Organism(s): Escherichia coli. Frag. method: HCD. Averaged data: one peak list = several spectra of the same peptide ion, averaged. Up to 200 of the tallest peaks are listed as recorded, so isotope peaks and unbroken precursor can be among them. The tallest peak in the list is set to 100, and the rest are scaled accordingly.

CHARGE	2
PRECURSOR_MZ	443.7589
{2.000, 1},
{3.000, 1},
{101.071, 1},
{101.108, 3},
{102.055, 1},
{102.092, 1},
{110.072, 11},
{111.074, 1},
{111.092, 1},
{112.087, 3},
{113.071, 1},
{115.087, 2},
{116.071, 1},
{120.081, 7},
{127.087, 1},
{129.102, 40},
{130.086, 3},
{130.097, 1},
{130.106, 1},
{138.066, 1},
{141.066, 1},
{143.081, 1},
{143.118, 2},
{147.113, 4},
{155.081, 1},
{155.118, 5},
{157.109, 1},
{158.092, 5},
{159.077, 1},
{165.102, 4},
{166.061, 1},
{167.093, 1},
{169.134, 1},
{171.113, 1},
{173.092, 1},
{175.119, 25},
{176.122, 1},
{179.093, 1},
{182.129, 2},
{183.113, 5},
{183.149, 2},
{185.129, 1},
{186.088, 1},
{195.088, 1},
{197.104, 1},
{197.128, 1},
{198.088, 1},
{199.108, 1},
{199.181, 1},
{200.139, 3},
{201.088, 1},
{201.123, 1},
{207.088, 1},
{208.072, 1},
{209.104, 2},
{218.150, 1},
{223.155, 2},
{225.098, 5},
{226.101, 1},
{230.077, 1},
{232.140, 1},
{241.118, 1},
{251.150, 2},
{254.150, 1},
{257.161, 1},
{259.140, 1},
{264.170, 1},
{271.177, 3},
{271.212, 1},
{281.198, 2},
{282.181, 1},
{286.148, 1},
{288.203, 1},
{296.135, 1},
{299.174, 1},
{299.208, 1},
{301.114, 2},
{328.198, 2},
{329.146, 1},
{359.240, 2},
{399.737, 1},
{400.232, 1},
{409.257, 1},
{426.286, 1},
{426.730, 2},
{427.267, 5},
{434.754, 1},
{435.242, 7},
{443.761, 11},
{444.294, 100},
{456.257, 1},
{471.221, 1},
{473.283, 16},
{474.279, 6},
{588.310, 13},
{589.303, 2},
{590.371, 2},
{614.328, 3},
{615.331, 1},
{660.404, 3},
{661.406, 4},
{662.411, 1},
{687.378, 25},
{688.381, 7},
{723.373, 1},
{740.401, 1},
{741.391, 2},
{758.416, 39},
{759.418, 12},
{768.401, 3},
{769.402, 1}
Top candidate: KAVDNALR
Confidence in the match: 99%
PTMs: none
Molecular formula: C37H67N13O12
Theoretical neutral mass: 885.5032 Da
Bond coverage: 7 of 7
Organism: Escherichia coli
Residues whose order the peaks leave open: none
Marked peaks: 101.108 (a1); 112.087 (R-NH3 immonium); 143.118 (AV-CO internal); 157.109 (y1-H2O); 158.092 (y1-NH3); 171.113 (AV internal); 175.119 (y1); 176.122 (y1 M+1); 182.129 (b2-H2O); 183.113 (b2-NH3); 185.129 (AL internal); 186.088 (NA internal); 199.108 (b4-NH3^2); 200.139 (b2); 230.077 (DN internal); 271.177 (y2-NH3); 271.212 (a3); 281.198 (b3-H2O); 282.181 (b3-NH3); 286.148 (y5-NH3^2); 288.203 (y2); 299.174 (NAL internal); 299.208 (b3); 301.114 (DNA internal); 329.146 (VDN internal); 359.240 (y3); 434.754 (p-H2O^2); 435.242 (p-NH3^2); 443.761 (p^2); 456.257 (y4-NH3); 473.283 (y4); 474.279 (y4 M+1); 588.310 (y5); 589.303 (y5 M+1); 687.378 (y6); 688.381 (y6 M+1); 740.401 (y7-H2O); 741.391 (y7-NH3); 758.416 (y7); 759.418 (y7 M+1)